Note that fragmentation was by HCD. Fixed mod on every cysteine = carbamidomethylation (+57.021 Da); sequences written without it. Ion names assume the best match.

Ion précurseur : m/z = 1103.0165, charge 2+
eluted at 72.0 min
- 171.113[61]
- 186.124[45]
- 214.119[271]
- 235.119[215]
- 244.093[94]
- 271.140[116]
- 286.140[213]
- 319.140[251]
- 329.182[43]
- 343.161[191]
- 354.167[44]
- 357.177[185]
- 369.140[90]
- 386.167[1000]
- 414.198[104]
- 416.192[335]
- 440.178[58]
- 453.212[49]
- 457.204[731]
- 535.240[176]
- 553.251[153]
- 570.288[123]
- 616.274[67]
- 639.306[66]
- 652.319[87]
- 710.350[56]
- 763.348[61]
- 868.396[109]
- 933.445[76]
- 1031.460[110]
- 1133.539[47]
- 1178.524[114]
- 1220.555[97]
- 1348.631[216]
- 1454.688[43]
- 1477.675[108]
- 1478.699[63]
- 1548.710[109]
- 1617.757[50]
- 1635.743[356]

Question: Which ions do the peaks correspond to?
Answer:
mz,ion
319.14,y2
416.19,y3
553.25,y4
652.32,y5
868.40,y7
1031.46,y8
1178.52,y9
1348.63,y11
1477.68,y12
1548.71,y13
1635.74,y14
214.12,b2
271.14,b3
386.17,b4
457.20,b5
570.29,b6
535.24,y4-H2O
763.35,y6-H2O
639.31,b7-H2O
710.35,b8-H2O
186.12,a2
171.11,int LG
235.12,int HP
244.09,int GDA
286.14,int LGD
357.18,int LGDA
453.21,int SEVH

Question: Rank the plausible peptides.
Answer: (carb)-GLGDAISAEGLFYSEVHPHY
Certainty: 99%

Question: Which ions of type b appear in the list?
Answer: b2, b3, b4, b5 and b6.

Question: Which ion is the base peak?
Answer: The peak at m/z 386.167 comes from b4, that is, the first 4 residues (GLGD), charge 1+.

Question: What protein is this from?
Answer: ADP-dependent glucokinase (ADPGK, Q9BRR6), residues 478 to 497.

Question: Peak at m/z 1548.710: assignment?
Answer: m/z 1548.710: y13, the last 13 residues (AEGLFYSEVHPHY), charge 1+.